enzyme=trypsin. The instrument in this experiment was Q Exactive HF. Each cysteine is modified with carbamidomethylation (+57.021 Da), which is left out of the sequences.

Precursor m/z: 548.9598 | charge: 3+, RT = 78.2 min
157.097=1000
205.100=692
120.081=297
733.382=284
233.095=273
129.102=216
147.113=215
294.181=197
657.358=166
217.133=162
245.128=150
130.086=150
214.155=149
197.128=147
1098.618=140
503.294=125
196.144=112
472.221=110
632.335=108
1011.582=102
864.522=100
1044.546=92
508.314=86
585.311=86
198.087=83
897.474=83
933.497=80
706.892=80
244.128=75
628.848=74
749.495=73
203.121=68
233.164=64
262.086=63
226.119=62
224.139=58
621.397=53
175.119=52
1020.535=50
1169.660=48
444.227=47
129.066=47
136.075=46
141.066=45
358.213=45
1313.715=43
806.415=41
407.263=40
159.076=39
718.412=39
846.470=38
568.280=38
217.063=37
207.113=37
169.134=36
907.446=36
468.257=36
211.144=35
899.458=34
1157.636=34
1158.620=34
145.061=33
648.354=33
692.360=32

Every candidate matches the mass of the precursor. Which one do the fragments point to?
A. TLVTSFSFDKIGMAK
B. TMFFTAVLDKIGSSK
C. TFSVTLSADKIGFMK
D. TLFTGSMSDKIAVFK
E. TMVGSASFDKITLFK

E. Counting the matched b and y ions gives 1 for A, 3 for B, 1 for C, 3 for D and 15 for E.

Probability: 99%
Matched peaks:
147.113  y1
294.181  y2
407.263  y3
508.314  y4
621.397  y5
749.495  y6
864.522  y7
1011.582  y8
1098.618  y9
1169.660  y10
628.848  y11^2
1313.715  y12
657.358  y12^2
706.892  y13^2
233.095  b2
129.102  y1-H2O
130.086  y1-NH3
648.354  y12-H2O^2
205.100  a2
141.066  int. SA-H2O
145.061  int. GS
157.097  int. VG
159.076  int. SA
244.128  int. DK
120.081  immonium F